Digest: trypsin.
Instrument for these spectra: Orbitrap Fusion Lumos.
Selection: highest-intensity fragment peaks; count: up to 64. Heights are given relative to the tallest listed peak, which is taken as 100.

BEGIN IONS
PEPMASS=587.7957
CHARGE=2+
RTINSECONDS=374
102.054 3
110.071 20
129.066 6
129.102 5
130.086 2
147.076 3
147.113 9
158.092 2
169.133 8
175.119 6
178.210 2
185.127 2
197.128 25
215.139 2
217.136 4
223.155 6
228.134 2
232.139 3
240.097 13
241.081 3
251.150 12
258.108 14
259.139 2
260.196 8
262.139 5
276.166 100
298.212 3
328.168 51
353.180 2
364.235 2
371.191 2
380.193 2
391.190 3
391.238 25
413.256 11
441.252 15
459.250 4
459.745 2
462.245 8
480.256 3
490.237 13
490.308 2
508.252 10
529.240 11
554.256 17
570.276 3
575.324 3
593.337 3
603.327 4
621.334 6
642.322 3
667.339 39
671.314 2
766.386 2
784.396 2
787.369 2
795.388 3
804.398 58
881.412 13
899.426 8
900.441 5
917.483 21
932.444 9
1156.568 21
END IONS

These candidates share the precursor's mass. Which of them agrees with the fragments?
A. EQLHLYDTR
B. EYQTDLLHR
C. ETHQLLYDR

Answer: A
Ion types: b and y; matched: 14 for A, 1 for B and 1 for C.

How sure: 0.99
Peak annotations: 102.05 is a_1, 110.07 is imm(H), 158.09 is y_1-NH3, 175.12 is y_1, 223.16 is LH-CO internal, 240.10 is b_2-H2O, 241.08 is b_2-NH3, 251.15 is LH internal, 258.11 is b_2, 259.14 is y_2-NH3, 276.17 is y_2, 353.18 is b_3-H2O, 364.24 is LHL internal, 371.19 is b_3, 391.19 is y_3, 459.25 is y_7++, 480.26 is a_4, 490.24 is b_4-H2O, 508.25 is b_4, 529.24 is HLYD internal, 554.26 is y_4, 593.34 is a_5, 603.33 is b_5-H2O, 621.33 is b_5, 667.34 is y_5, 766.39 is b_6-H2O, 784.40 is b_6, 787.37 is y_6-NH3, 804.40 is y_6, 881.41 is b_7-H2O, 899.43 is b_7, 917.48 is y_7